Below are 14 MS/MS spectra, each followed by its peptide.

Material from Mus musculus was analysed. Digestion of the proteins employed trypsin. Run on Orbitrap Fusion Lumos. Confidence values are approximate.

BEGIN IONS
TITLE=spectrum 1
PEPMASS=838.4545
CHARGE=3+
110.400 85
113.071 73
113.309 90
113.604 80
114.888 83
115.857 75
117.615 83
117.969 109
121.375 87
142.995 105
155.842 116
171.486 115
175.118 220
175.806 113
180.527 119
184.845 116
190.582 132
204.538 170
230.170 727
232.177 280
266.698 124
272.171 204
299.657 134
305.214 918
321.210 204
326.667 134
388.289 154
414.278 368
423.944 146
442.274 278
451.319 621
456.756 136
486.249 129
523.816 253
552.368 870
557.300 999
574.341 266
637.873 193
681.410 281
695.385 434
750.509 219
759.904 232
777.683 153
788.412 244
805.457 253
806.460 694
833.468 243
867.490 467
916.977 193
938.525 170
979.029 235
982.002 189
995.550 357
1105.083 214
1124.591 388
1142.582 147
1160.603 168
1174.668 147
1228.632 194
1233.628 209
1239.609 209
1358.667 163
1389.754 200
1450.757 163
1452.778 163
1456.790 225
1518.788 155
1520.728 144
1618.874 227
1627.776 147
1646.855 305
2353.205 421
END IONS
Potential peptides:
  (tmtpro)-HDGK(tmtpro)EVDEGAWETK(tmtpro) 0.99
Matched peaks:
* 451.319 = y1
* 552.368 = y2
* 681.410 = y3
* 867.490 = y4
* 938.525 = y5
* 995.550 = y6
* 1124.591 = y7
* 1239.609 = y8
* 979.029 = y12 2+
* 442.274 = b1
* 557.300 = b2
* 523.816 = b4 2+
* 637.873 = b6 2+
* 1389.754 = b7
* 695.385 = b7 2+
* 759.904 = b8 2+
* 788.412 = b9 2+
* 1646.855 = b10
* 916.977 = b11 2+
* 414.278 = a1
* 1618.874 = a10
* 305.214 = tag ion

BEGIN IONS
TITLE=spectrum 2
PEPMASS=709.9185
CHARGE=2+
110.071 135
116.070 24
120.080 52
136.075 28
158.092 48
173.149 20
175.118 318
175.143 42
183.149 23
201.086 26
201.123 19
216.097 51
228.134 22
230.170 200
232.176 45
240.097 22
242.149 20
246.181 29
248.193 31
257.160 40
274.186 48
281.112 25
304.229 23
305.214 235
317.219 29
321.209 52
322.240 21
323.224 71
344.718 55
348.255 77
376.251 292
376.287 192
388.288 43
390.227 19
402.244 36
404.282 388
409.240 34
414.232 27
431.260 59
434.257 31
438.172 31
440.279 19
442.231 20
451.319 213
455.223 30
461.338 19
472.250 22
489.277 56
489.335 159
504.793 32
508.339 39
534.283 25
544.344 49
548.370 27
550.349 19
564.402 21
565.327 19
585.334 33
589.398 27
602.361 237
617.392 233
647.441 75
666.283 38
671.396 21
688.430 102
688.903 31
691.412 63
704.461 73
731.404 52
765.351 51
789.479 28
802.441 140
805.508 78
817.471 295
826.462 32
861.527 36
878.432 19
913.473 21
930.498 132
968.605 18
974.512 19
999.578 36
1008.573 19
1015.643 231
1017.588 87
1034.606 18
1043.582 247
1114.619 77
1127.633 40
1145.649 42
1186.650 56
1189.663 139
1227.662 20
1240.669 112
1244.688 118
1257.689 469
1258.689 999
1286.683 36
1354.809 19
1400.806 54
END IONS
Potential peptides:
  (tmtpro)-ALQAELSQVR 0.99
Matched peaks:
* 175.118 = y1
* 274.186 = y2
* 402.244 = y3
* 489.277 = y4
* 602.361 = y5
* 731.404 = y6
* 802.441 = y7
* 930.498 = y8
* 1043.582 = y9
* 376.251 = b1
* 489.335 = b2
* 617.392 = b3
* 688.430 = b4
* 817.471 = b5
* 1017.588 = b7
* 1145.649 = b8
* 158.092 = y1-NH3
* 257.160 = y2-NH3
* 472.250 = y4-NH3
* 585.334 = y5-NH3
* 913.473 = y8-NH3
* 999.578 = b7-H2O
* 1127.633 = b8-H2O
* 348.255 = a1
* 461.338 = a2
* 589.398 = a3
* 789.479 = a5
* 442.231 = int(LQAE)
* 305.214 = tag ion

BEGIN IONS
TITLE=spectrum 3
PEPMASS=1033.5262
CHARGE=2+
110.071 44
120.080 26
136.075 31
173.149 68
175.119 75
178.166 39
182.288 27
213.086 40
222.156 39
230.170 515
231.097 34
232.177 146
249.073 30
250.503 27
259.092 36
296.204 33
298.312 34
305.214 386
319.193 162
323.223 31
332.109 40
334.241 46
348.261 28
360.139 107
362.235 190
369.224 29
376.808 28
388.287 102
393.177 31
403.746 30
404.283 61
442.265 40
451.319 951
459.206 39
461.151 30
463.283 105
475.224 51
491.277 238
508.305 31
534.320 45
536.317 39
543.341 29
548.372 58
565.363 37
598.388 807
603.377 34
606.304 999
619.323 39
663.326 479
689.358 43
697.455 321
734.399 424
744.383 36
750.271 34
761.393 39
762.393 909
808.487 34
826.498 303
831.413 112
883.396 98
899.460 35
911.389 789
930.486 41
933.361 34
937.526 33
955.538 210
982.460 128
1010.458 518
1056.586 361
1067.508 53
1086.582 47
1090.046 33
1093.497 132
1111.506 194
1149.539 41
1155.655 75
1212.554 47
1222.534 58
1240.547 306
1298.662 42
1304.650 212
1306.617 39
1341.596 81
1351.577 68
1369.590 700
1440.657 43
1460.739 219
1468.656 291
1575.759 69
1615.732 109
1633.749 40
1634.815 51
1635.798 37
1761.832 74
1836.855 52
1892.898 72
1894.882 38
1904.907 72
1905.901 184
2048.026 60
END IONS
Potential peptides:
  [+304.2071]-GEDGVC[+45.9877]VTEEVFK[+304.2071] 0.90
Matched peaks:
* 451.319 = y1
* 598.388 = y2
* 697.455 = y3
* 826.498 = y4
* 955.538 = y5
* 1056.586 = y6
* 1155.655 = y7
* 1304.650 = y8
* 1460.739 = y10
* 1575.759 = y11
* 362.235 = b1
* 491.277 = b2
* 606.304 = b3
* 663.326 = b4
* 762.393 = b5
* 911.389 = b6
* 1010.458 = b7
* 1111.506 = b8
* 1240.547 = b9
* 1369.590 = b10
* 1468.656 = b11
* 1615.732 = b12
* 808.487 = y4-H2O
* 937.526 = y5-H2O
* 744.383 = b5-H2O
* 1093.497 = b8-H2O
* 1222.534 = b9-H2O
* 1351.577 = b10-H2O
* 334.241 = a1
* 463.283 = a2
* 734.399 = a5
* 883.396 = a6
* 982.460 = a7
* 1212.554 = a9
* 1341.596 = a10
* 1440.657 = a11
* 213.086 = int(TE-H2O)
* 231.097 = int(TE)
* 249.073 = int(VC[+45.9877])
* 259.092 = int(EE)
* 360.139 = int(TEE)
* 459.206 = int(VTEE)
* 120.080 = imm(F)
* 305.214 = tag ion

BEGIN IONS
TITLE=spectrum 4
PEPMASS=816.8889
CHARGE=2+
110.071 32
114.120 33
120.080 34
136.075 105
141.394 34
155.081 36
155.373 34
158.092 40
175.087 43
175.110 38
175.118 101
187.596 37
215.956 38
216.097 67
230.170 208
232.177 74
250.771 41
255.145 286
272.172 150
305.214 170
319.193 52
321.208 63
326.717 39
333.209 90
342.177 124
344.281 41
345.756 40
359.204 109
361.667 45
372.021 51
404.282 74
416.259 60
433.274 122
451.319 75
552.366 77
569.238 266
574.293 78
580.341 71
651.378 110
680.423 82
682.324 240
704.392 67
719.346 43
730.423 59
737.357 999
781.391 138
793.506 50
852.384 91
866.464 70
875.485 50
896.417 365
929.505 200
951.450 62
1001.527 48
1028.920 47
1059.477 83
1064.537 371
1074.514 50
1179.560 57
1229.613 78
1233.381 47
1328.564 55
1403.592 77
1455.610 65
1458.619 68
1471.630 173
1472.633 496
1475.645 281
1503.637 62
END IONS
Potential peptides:
  [+304.2071]-C[+45.9877]DIVDYSQSPR 0.90
Matched peaks:
* 175.118 = y1
* 272.172 = y2
* 359.204 = y3
* 574.293 = y5
* 737.357 = y6
* 852.384 = y7
* 951.450 = y8
* 1064.537 = y9
* 1179.560 = y10
* 569.238 = b2
* 682.324 = b3
* 781.391 = b4
* 896.417 = b5
* 1059.477 = b6
* 158.092 = y1-NH3
* 255.145 = y2-NH3
* 342.177 = y3-NH3
* 719.346 = y6-H2O
* 216.097 = int(SQ)
* 136.075 = imm(Y)
* 305.214 = tag ion

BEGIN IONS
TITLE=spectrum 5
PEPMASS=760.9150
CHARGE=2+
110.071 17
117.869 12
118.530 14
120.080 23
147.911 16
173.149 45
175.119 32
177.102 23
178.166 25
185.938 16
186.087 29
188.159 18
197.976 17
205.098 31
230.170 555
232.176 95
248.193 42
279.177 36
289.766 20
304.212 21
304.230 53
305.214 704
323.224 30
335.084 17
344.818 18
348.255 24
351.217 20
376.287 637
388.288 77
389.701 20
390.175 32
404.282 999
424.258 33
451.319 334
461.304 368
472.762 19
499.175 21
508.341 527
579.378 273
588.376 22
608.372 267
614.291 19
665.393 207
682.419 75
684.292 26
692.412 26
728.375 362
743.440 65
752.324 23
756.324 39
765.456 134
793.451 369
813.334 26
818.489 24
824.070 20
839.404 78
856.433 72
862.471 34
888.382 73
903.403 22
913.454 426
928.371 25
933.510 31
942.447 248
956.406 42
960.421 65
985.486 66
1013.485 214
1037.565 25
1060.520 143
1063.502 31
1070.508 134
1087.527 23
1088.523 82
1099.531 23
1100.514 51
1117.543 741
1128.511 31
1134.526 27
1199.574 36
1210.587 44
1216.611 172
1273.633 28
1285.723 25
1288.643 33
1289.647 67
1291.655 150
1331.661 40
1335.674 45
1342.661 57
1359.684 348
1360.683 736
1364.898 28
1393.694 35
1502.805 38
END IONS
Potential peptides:
  [+304.2071]-VGFGQC[+45.9877]AGK[+304.2071] 0.90
Matched peaks:
* 451.319 = y1
* 508.341 = y2
* 579.378 = y3
* 728.375 = y4
* 856.433 = y5
* 913.454 = y6
* 1060.520 = y7
* 1117.543 = y8
* 404.282 = b1
* 461.304 = b2
* 608.372 = b3
* 665.393 = b4
* 793.451 = b5
* 942.447 = b6
* 1013.485 = b7
* 1070.508 = b8
* 839.404 = y5-NH3
* 1100.514 = y8-NH3
* 376.287 = a1
* 765.456 = a5
* 985.486 = a7
* 177.102 = int(GF-CO)
* 186.087 = int(GQ)
* 205.098 = int(GF)
* 335.084 = int(GQC[+45.9877])
* 390.175 = int(GFGQ)
* 120.080 = imm(F)
* 305.214 = tag ion

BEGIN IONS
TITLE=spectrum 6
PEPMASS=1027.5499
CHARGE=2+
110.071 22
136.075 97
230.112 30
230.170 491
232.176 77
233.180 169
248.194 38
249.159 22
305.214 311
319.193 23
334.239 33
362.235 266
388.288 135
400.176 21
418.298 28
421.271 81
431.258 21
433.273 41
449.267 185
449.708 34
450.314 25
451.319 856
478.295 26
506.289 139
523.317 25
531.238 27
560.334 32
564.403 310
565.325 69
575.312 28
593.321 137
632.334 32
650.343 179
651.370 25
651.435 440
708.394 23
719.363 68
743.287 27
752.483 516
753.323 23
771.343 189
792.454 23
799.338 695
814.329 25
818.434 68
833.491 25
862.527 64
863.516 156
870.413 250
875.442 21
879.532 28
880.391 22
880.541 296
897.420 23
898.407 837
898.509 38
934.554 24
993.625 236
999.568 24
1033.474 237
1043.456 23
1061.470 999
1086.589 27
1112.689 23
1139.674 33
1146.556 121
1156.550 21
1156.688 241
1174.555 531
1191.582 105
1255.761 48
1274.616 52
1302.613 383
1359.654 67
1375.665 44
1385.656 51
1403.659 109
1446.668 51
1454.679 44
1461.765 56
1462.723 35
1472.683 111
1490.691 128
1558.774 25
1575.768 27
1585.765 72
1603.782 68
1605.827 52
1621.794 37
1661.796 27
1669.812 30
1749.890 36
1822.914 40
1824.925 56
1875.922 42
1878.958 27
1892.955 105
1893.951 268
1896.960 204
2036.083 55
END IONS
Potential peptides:
  [+304.2071]-GSGSGC[+45.9877]VYLQTSLK[+304.2071] 0.90
Matched peaks:
* 451.319 = y1
* 564.403 = y2
* 651.435 = y3
* 752.483 = y4
* 880.541 = y5
* 993.625 = y6
* 1156.688 = y7
* 1255.761 = y8
* 1461.765 = y10
* 1605.827 = y12
* 362.235 = b1
* 449.267 = b2
* 506.289 = b3
* 593.321 = b4
* 650.343 = b5
* 799.338 = b6
* 898.407 = b7
* 1061.470 = b8
* 1174.555 = b9
* 1302.613 = b10
* 1403.659 = b11
* 1490.691 = b12
* 1603.782 = b13
* 862.527 = y5-H2O
* 863.516 = y5-NH3
* 431.258 = b2-H2O
* 575.312 = b4-H2O
* 632.334 = b5-H2O
* 880.391 = b7-H2O
* 1043.456 = b8-H2O
* 1156.550 = b9-H2O
* 1385.656 = b11-H2O
* 1472.683 = b12-H2O
* 1585.765 = b13-H2O
* 334.239 = a1
* 421.271 = a2
* 478.295 = a3
* 565.325 = a4
* 771.343 = a6
* 870.413 = a7
* 1033.474 = a8
* 1146.556 = a9
* 1274.616 = a10
* 1375.665 = a11
* 230.112 = int(QT)
* 136.075 = imm(Y)
* 305.214 = tag ion

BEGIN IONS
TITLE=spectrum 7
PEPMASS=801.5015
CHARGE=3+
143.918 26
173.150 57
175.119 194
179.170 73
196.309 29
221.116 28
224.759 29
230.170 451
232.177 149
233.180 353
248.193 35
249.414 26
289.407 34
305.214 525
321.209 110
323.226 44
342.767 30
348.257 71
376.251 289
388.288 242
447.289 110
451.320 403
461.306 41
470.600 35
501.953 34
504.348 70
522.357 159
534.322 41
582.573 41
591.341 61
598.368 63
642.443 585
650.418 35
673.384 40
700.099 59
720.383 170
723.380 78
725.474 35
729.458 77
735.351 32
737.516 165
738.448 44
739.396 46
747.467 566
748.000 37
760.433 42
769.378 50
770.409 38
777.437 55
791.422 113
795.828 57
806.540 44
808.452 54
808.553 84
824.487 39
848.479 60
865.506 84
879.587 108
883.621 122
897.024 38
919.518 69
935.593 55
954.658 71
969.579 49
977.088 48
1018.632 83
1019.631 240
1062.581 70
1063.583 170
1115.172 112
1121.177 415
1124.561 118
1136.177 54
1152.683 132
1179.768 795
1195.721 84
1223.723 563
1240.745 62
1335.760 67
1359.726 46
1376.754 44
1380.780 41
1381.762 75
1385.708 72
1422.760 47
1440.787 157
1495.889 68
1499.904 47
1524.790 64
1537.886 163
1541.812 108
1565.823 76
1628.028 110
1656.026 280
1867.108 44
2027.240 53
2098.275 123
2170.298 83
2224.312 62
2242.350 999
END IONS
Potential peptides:
  (tmtpro)-AASGEAK(tmtpro)PQAK(tmtpro)K(tmtpro) 0.99
Matched peaks:
* 451.320 = y1
* 883.621 = y2
* 954.658 = y3
* 1179.768 = y5
* 806.540 = y6 2+
* 2027.240 = y11
* 376.251 = b1
* 447.289 = b2
* 534.322 = b3
* 591.341 = b4
* 720.383 = b5
* 791.422 = b6
* 1223.723 = b7
* 760.433 = b10 2+
* 348.257 = a1
* 1195.721 = a7
* 795.828 = p-NH3 3+
* 729.458 = int(AK(tmtpro)PQ)
* 305.214 = tag ion

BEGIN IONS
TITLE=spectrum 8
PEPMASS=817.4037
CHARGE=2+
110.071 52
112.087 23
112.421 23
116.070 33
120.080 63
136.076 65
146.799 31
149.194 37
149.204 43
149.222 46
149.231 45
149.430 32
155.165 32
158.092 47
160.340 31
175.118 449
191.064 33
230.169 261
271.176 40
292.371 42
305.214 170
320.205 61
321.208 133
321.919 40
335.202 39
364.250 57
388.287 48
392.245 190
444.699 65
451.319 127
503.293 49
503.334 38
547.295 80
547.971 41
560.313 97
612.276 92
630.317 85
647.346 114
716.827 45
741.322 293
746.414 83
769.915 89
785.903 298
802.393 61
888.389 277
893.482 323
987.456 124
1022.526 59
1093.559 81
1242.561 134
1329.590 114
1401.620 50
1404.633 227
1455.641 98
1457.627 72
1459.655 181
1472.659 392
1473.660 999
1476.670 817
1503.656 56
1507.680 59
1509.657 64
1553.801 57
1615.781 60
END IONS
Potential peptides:
  [+304.2071]-SC[+45.9877]AEFVSGSQLR 0.90
Matched peaks:
* 175.118 = y1
* 503.293 = y4
* 560.313 = y5
* 647.346 = y6
* 746.414 = y7
* 893.482 = y8
* 1022.526 = y9
* 1093.559 = y10
* 1242.561 = y11
* 392.245 = b1
* 612.276 = b3
* 741.322 = b4
* 888.389 = b5
* 987.456 = b6
* 158.092 = y1-NH3
* 271.176 = y2-NH3
* 630.317 = y6-NH3
* 364.250 = a1
* 112.087 = imm(R-NH3)
* 120.080 = imm(F)
* 305.214 = tag ion

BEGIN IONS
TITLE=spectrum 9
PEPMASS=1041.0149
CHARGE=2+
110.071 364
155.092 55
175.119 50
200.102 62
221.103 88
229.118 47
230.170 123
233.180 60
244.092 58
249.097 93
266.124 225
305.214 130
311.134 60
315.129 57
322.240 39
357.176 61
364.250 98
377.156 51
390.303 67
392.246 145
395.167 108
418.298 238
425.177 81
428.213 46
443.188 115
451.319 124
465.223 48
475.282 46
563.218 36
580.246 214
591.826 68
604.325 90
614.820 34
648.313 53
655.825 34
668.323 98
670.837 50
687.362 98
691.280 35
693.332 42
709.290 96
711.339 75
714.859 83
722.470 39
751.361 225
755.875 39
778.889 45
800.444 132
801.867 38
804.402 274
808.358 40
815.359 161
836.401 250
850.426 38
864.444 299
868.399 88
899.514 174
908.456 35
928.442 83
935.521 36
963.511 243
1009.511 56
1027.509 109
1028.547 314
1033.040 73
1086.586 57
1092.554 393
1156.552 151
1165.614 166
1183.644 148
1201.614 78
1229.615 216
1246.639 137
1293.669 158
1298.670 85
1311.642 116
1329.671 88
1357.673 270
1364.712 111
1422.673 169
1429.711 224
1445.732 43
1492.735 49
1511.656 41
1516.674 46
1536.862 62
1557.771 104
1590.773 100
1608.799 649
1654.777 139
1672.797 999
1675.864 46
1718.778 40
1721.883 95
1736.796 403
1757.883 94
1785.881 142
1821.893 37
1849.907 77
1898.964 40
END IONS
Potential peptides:
  (tmtpro)-SM(ox)EM(ox)LVEHQAQDILT 0.90
Matched peaks:
* 392.246 = b1
* 668.323 = b3
* 815.359 = b4
* 928.442 = b5
* 1027.509 = b6
* 1156.552 = b7
* 711.339 = b9 2+
* 868.399 = b12 2+
* 475.282 = b2-CH4SO
* 604.325 = b3-CH4SO
* 751.361 = b4-CH4SO
* 864.444 = b5-CH4SO
* 963.511 = b6-CH4SO
* 1092.554 = b7-CH4SO
* 1229.615 = b8-CH4SO
* 1357.673 = b9-CH4SO
* 1718.778 = b12-NH3
* 364.250 = a1
* 110.071 = imm(H)
* 305.214 = tag ion

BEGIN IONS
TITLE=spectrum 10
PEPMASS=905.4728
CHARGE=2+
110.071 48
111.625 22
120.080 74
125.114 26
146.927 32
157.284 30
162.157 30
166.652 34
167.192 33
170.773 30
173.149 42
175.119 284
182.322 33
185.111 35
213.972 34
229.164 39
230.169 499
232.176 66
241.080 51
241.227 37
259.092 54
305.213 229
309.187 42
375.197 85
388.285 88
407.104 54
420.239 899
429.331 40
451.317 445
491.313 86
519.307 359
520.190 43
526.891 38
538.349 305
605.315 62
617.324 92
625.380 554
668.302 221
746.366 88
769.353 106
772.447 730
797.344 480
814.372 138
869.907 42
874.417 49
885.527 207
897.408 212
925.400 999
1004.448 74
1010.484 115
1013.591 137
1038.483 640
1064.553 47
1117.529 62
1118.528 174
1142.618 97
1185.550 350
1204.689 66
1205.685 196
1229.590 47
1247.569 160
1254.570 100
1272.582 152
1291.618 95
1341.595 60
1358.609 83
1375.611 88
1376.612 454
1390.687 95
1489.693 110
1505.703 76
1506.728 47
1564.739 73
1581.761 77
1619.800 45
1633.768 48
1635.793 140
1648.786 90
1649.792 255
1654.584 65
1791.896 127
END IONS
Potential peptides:
  [+304.2071]-DVC[+45.9877]EQIFSSK[+304.2071] 0.90
Matched peaks:
* 451.317 = y1
* 538.349 = y2
* 625.380 = y3
* 772.447 = y4
* 885.527 = y5
* 1013.591 = y6
* 1291.618 = y8
* 1390.687 = y9
* 420.239 = b1
* 519.307 = b2
* 668.302 = b3
* 797.344 = b4
* 925.400 = b5
* 1038.483 = b6
* 1185.550 = b7
* 1272.582 = b8
* 1254.570 = b8-H2O
* 1341.595 = b9-H2O
* 491.313 = a2
* 769.353 = a4
* 897.408 = a5
* 1010.484 = a6
* 407.104 = int(C[+45.9877]EQ)
* 120.080 = imm(F)
* 305.213 = tag ion

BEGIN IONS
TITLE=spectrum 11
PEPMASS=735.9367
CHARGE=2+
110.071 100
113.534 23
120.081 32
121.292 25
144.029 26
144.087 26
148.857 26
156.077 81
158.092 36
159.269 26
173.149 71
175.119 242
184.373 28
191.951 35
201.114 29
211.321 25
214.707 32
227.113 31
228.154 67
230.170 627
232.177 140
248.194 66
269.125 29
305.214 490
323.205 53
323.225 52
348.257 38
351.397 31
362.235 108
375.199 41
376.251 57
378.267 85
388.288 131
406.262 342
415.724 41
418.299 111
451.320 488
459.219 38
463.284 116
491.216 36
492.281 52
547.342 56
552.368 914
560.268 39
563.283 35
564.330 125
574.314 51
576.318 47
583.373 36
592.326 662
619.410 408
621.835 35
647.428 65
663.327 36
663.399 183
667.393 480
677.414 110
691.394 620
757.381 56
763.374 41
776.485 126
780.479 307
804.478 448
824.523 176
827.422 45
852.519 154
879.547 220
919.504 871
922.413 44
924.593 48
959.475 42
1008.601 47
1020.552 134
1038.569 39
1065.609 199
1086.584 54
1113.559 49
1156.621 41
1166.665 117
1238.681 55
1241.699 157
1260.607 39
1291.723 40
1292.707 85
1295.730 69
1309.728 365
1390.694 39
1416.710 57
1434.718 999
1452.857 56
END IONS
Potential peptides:
  (tmtpro)-TGEVIDTK(tmtpro) 0.99
Matched peaks:
* 451.320 = y1
* 552.368 = y2
* 667.393 = y3
* 780.479 = y4
* 879.547 = y5
* 1065.609 = y7
* 406.262 = b1
* 463.284 = b2
* 592.326 = b3
* 691.394 = b4
* 804.478 = b5
* 919.504 = b6
* 1020.552 = b7
* 574.314 = b3-H2O
* 378.267 = a1
* 564.330 = a3
* 663.399 = a4
* 776.485 = a5
* 305.214 = tag ion

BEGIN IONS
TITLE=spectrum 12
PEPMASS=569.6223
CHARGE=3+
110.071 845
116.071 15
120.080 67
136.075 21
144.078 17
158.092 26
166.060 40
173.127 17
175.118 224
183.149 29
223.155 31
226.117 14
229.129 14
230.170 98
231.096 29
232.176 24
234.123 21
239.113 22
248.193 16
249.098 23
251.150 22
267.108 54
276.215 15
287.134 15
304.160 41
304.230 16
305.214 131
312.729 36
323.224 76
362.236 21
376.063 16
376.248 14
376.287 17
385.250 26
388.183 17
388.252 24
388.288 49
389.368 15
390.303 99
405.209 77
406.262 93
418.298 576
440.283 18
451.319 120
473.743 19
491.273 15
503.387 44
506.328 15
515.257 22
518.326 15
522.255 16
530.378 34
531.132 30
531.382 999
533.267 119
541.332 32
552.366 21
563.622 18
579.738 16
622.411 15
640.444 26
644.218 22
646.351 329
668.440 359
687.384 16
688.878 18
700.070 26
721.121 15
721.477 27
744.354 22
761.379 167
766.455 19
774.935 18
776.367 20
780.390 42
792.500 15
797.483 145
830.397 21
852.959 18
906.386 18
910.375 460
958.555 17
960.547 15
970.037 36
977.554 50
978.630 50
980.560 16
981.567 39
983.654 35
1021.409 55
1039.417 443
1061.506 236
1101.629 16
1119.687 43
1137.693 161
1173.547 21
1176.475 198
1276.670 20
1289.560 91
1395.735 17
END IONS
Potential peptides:
  [+304.2071]-ILHEC[+45.9877]DLQTER 0.90
Matched peaks:
* 175.118 = y1
* 304.160 = y2
* 405.209 = y3
* 533.267 = y4
* 646.351 = y5
* 761.379 = y6
* 910.375 = y7
* 1039.417 = y8
* 1176.475 = y9
* 1289.560 = y10
* 418.298 = b1
* 531.382 = b2
* 668.440 = b3
* 797.483 = b4
* 473.743 = b5 2+
* 1061.506 = b6
* 158.092 = y1-NH3
* 287.134 = y2-NH3
* 388.183 = y3-NH3
* 515.257 = y4-H2O
* 744.354 = y6-NH3
* 1021.409 = y8-H2O
* 579.738 = y9-H2O 2+
* 522.255 = b6-H2O 2+
* 390.303 = a1
* 503.387 = a2
* 640.444 = a3
* 563.622 = p-H2O 3+
* 223.155 = int(LH-CO)
* 231.096 = int(TE)
* 239.113 = int(HE-CO)
* 249.098 = int(HE-H2O)
* 251.150 = int(LH)
* 267.108 = int(HE)
* 531.132 = int(HEC[+45.9877]D)
* 110.071 = imm(H)
* 305.214 = tag ion

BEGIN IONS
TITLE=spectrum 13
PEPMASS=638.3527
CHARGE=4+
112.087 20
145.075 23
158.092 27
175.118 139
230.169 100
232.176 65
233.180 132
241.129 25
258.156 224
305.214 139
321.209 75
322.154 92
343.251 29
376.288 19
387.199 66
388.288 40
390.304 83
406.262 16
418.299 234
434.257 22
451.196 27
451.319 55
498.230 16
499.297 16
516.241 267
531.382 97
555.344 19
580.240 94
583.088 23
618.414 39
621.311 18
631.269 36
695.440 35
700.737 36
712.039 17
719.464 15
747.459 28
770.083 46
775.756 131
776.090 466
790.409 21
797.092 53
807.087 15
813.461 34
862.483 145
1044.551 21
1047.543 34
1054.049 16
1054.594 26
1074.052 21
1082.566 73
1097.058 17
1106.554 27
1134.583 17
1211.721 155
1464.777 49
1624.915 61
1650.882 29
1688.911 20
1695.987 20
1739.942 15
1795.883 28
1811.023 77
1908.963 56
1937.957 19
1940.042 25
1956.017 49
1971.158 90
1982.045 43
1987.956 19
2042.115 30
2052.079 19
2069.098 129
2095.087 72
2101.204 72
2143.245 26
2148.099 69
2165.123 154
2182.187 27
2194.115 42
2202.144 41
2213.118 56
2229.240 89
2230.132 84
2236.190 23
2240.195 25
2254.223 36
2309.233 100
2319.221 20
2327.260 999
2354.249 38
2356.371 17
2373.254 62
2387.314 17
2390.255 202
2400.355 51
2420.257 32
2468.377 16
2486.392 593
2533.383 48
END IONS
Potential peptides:
  (tmtpro)-IISEDEK(tmtpro)K(tmtpro)DEEM(ox)R 0.99
Matched peaks:
* 175.118 = y1
* 322.154 = y2
* 451.196 = y3
* 580.240 = y4
* 1688.911 = y8
* 418.299 = b1
* 531.382 = b2
* 618.414 = b3
* 747.459 = b4
* 862.483 = b5
* 1971.158 = b9
* 700.737 = b10 3+
* 2229.240 = b11
* 158.092 = y1-NH3
* 258.156 = y2-CH4SO
* 387.199 = y3-CH4SO
* 516.241 = y4-CH4SO
* 631.269 = y5-CH4SO
* 1624.915 = y8-CH4SO
* 1739.942 = y9-CH4SO
* 1956.017 = y11-CH4SO
* 2069.098 = y12-CH4SO
* 390.304 = a1
* 719.464 = a4
* 112.087 = imm(R-NH3)
* 305.214 = tag ion

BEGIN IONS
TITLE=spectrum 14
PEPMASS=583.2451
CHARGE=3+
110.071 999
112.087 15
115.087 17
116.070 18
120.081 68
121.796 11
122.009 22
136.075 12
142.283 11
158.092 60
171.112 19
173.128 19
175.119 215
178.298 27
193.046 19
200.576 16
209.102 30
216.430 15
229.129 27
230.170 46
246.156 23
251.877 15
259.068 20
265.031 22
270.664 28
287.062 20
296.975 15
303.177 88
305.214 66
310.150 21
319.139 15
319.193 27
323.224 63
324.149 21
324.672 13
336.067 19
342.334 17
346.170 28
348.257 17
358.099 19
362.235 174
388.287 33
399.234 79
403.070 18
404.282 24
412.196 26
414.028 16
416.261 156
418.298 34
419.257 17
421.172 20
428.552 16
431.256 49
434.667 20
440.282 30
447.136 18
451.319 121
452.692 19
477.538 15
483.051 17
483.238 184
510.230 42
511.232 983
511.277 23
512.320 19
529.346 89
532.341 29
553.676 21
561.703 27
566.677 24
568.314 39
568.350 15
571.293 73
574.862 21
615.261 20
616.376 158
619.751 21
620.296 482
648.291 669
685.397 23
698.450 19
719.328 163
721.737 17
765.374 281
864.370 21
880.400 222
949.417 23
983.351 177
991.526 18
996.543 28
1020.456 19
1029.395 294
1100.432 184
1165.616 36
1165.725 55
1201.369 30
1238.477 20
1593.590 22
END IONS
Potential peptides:
  [+304.2071]-GC[+45.9877]HAC[+45.9877]DC[+45.9877]SILGAR 0.90
Matched peaks:
* 175.119 = y1
* 246.156 = y2
* 303.177 = y3
* 416.261 = y4
* 529.346 = y5
* 616.376 = y6
* 765.374 = y7
* 880.400 = y8
* 1029.395 = y9
* 1100.432 = y10
* 362.235 = b1
* 511.232 = b2
* 648.291 = b3
* 719.328 = b4
* 434.667 = b5 2+
* 983.351 = b6
* 566.677 = b7 2+
* 158.092 = y1-NH3
* 229.129 = y2-NH3
* 399.234 = y4-NH3
* 512.320 = y5-NH3
* 1201.369 = b8-H2O
* 483.238 = a2
* 620.296 = a3
* 171.112 = int(LG)
* 209.102 = int(HA)
* 259.068 = int(C[+45.9877]H-CO)
* 265.031 = int(C[+45.9877]D)
* 287.062 = int(C[+45.9877]H)
* 336.067 = int(AC[+45.9877]D)
* 358.099 = int(C[+45.9877]HA)
* 414.028 = int(C[+45.9877]DC[+45.9877])
* 110.071 = imm(H)
* 112.087 = imm(R-NH3)
* 305.214 = tag ion